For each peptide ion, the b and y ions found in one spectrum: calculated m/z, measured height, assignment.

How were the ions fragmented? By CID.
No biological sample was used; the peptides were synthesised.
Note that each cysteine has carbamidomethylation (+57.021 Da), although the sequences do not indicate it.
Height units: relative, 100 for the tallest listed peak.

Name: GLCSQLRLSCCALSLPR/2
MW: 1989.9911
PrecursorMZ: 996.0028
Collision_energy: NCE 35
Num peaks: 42
331.143 5 b3
385.256 8 y3
464.755 3 b8^2+
472.288 22 y4
488.739 3 y8^2+
508.271 3 b9^2+
532.255 3 y9^2+
546.234 5 b5
585.372 11 y5
588.287 6 b10^2+
656.409 12 y6
659.318 14 b6
666.847 5 y11^2+
668.302 8 b11^2+
703.820 9 b12^2+
723.389 9 y12^2+
760.363 5 b13^2+
787.419 12 y13^2+
803.879 11 b14^2+
815.419 44 b7
816.440 28 y7
830.935 45 y14^2+
860.421 23 b15^2+
908.947 9 b16^2+
910.950 23 y15^2+
928.503 19 b8
967.492 95 y16^2+
976.470 31 y8
1015.535 12 b9
1063.502 97 y9
1175.566 11 b10
1176.586 100 y10
1332.688 5 y11
1335.597 14 b11
1406.634 14 b12
1445.772 2 y12
1519.718 30 b13
1573.830 3 y13
1606.750 16 b14
1660.862 2 y14
1719.834 61 b15
1816.887 11 b16

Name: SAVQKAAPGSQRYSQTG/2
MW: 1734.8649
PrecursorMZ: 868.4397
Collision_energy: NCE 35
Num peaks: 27
258.145 2 b3
386.203 6 b4
514.298 5 b5
555.241 1 y5
576.276 2 y11^2+
585.336 19 b6
611.794 2 y12^2+
656.373 39 b7
672.855 3 b13^2+
675.842 11 y13^2+
711.342 3 y6
716.371 2 b14^2+
739.871 4 y14^2+
780.400 16 b15^2+
789.405 9 y15^2+
810.447 2 b9
824.924 2 y16^2+
830.924 15 b16^2+
839.401 6 y7
897.479 2 b10
926.433 1 y8
983.454 4 y9
1080.507 100 y10
1151.544 41 y11
1222.581 32 y12
1350.676 8 y13
1478.735 1 y14

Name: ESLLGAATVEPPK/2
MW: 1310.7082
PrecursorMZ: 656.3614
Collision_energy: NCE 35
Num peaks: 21
244.166 6 y2
330.166 12 b3
341.218 100 y3
443.250 16 b4
470.261 27 y4
491.782 4 y10^2+
500.271 4 b5
548.324 7 y11^2+
569.329 11 y5
571.309 11 b6
642.346 11 b7
670.377 26 y6
741.414 45 y7
743.393 7 b8
812.451 17 y8
842.462 9 b9
869.473 86 y9
971.504 69 b10
982.557 21 y10
1068.557 2 b11
1095.641 2 y11